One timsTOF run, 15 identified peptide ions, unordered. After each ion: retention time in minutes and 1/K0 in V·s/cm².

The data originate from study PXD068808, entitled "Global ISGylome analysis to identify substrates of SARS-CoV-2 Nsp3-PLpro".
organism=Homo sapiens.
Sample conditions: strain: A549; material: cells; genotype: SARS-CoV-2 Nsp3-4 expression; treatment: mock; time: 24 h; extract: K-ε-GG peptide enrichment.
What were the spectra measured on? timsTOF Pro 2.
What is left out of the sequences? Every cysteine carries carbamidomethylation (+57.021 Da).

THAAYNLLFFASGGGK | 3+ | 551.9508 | 41.5 min | 0.827
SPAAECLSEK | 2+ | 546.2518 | 20.2 min | 0.819
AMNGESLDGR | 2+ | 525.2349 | 21.0 min | 0.794
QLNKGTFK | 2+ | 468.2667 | 19.7 min | 0.784
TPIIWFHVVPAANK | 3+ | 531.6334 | 41.8 min | 0.824
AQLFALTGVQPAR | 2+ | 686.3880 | 39.2 min | 0.928
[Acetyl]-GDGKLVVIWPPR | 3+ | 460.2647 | 32.8 min | 0.756
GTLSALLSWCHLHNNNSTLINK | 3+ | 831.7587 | 40.6 min | 0.978
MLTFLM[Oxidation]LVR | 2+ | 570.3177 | 48.5 min | 0.848
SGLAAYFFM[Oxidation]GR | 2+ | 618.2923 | 42.5 min | 0.870
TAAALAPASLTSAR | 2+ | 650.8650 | 30.9 min | 0.892
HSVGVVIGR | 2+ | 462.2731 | 22.7 min | 0.774
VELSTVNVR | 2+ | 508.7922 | 28.0 min | 0.806
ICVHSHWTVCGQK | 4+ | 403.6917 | 24.1 min | 0.725
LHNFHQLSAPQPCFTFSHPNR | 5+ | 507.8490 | 31.9 min | 0.819